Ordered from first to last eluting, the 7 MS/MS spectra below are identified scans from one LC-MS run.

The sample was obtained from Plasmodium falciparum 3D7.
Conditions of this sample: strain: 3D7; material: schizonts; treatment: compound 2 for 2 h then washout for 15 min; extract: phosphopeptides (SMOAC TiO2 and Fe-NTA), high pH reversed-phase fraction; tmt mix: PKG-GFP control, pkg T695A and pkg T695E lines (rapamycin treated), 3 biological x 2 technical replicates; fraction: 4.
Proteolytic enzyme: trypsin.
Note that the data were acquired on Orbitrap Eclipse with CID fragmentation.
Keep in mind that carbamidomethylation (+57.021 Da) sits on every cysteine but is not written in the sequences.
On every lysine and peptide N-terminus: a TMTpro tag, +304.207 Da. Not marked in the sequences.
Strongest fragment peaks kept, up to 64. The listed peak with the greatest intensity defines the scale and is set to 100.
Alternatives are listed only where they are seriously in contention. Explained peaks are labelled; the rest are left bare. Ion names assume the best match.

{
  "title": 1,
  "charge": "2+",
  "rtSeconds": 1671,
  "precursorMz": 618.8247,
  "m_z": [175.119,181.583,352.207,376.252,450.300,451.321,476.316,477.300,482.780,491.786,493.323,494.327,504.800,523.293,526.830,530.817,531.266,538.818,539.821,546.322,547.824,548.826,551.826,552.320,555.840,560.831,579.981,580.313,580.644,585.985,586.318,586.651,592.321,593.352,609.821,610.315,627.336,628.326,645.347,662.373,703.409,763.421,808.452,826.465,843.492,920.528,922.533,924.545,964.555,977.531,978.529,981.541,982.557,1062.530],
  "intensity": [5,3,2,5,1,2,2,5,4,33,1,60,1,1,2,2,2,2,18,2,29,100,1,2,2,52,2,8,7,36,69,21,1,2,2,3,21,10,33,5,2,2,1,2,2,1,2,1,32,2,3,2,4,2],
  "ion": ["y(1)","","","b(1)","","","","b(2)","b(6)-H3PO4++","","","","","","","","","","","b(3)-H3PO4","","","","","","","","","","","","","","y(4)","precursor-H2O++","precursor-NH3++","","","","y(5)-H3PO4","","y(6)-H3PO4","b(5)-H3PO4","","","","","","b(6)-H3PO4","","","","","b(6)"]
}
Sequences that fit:
1. ATS(+79.97)YVRR | good
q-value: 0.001

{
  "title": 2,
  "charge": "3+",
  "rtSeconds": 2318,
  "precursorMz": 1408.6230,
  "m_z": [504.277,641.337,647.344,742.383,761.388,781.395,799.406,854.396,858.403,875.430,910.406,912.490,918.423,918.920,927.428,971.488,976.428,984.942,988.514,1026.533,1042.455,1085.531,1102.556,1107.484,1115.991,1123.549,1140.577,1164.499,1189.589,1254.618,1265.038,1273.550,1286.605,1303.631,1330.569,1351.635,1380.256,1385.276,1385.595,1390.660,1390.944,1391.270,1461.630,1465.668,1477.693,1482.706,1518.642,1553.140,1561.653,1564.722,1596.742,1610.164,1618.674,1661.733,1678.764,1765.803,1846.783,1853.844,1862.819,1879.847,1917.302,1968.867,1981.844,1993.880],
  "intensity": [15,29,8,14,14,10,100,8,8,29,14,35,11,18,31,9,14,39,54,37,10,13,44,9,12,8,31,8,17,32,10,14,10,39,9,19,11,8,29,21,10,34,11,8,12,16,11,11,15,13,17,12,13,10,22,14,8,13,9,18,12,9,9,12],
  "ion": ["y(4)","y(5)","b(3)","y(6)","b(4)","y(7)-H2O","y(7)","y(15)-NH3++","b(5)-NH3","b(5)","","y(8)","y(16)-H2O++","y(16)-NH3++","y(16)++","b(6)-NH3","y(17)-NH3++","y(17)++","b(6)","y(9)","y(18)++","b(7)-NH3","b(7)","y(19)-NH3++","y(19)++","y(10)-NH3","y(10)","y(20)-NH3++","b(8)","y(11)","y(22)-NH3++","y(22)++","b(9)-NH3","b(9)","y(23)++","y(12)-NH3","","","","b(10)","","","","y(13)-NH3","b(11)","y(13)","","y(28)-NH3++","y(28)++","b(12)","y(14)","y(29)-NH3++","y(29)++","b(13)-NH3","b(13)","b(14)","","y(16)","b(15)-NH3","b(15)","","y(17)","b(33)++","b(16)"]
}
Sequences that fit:
1. NNNNNINSNSSSNSNNFDDEQNNNNNNIGTHEISR | firm
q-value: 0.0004

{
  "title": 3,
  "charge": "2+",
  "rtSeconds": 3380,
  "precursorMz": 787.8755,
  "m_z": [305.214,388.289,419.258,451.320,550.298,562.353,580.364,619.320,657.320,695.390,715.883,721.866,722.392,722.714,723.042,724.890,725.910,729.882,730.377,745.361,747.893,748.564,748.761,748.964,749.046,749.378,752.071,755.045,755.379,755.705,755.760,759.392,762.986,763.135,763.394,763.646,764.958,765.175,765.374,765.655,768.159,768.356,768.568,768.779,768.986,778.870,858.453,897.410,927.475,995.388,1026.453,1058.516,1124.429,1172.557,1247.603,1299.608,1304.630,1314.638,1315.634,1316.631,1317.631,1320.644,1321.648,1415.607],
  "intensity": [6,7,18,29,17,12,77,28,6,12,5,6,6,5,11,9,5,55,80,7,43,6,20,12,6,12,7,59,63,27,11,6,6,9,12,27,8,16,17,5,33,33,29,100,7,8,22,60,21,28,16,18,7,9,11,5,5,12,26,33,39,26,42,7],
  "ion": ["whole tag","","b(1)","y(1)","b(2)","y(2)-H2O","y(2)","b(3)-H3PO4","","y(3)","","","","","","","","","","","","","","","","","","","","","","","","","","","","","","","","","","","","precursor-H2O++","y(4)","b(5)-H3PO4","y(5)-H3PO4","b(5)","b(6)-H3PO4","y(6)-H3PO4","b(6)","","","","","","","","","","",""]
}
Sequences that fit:
1. NMS(+79.97)YDEK | firm
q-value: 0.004

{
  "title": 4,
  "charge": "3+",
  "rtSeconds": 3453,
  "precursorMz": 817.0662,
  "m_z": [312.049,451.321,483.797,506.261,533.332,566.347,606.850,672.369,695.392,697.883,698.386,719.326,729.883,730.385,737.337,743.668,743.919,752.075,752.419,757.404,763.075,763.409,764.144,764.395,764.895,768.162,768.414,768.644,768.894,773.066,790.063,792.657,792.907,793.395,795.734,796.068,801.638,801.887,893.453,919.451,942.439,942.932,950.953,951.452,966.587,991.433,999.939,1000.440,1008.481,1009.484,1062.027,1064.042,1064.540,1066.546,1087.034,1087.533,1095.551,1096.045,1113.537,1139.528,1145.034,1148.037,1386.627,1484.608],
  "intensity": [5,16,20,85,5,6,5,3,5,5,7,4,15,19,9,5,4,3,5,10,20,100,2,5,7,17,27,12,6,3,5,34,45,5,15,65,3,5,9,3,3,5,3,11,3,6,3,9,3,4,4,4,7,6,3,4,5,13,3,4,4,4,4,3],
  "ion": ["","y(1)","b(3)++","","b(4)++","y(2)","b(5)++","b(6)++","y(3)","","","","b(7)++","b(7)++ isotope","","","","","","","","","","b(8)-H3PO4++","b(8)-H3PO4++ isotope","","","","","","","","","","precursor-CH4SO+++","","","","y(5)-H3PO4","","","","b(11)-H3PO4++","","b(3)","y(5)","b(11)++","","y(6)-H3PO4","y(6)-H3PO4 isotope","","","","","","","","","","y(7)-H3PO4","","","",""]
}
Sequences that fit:
1. KNDVM(+15.99)MDS(+79.97)EEDK | firm
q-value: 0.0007

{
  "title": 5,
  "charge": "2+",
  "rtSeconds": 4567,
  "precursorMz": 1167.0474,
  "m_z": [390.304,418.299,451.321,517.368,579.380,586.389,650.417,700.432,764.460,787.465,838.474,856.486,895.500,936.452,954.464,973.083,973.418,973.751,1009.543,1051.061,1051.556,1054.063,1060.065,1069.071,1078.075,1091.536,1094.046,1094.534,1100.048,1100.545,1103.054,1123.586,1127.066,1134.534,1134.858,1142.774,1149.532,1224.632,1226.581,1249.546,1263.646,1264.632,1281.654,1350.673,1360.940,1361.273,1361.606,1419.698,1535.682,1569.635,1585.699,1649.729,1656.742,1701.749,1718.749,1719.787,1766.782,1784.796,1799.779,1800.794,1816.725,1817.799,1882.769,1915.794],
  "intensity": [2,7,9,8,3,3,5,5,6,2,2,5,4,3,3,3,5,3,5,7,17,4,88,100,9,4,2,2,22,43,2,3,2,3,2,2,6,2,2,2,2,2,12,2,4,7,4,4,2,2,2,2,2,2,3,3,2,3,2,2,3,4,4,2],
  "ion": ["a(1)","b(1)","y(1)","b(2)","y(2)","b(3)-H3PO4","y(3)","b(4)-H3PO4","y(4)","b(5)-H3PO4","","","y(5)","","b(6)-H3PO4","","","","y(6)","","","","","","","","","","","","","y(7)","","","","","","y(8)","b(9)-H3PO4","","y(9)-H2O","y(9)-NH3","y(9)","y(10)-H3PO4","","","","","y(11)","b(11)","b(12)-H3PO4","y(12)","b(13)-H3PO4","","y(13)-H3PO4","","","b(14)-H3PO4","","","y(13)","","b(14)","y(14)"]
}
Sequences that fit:
1. IVS(+79.97)NSS(+79.97)GTNNMNAQK | good
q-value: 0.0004

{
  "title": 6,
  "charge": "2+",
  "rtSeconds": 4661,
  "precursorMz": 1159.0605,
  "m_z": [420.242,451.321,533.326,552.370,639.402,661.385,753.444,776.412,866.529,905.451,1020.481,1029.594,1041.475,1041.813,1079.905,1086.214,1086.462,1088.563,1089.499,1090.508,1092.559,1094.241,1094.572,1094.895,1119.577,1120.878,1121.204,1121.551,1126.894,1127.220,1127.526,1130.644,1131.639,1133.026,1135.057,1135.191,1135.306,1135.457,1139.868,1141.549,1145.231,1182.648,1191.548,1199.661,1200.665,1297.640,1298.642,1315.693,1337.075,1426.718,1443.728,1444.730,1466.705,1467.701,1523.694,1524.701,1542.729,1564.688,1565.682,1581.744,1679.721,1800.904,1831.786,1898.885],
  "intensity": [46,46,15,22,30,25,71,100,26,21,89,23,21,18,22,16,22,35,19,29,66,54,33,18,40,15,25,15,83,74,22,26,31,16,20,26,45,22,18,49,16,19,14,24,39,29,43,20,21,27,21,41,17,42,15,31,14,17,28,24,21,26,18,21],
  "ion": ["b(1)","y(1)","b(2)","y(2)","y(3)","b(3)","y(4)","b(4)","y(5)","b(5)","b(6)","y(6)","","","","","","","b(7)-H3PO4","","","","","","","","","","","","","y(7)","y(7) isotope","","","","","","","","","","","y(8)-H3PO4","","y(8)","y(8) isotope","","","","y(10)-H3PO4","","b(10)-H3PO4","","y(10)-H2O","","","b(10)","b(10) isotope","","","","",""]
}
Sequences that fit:
1. DIQDEDS(+79.97)TYINSTK | good
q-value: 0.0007

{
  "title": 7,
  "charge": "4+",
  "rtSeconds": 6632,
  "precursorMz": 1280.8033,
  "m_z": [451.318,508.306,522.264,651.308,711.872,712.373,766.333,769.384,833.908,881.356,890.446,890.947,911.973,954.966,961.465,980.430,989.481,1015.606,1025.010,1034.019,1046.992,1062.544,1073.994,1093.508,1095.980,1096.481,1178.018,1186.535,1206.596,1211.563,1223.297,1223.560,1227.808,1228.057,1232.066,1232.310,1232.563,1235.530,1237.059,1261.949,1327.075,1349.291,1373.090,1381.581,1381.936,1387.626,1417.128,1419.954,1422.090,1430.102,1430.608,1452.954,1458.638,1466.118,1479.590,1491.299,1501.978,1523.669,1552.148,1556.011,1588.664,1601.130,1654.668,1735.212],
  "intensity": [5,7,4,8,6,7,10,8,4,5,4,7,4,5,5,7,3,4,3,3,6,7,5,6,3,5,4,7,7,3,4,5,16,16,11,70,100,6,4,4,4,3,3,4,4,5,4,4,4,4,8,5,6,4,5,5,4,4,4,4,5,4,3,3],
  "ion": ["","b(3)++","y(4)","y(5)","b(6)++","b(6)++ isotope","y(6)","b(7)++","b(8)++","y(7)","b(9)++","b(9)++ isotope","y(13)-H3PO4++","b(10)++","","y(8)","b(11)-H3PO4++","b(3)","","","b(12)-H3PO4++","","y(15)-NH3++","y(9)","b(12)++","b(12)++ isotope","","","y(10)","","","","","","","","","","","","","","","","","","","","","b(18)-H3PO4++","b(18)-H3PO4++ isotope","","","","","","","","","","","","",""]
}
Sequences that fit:
1. KYDYEDDEIES(+79.97)DYDDEEDQDS(+79.97)KDIIVDDEYPSR | firm
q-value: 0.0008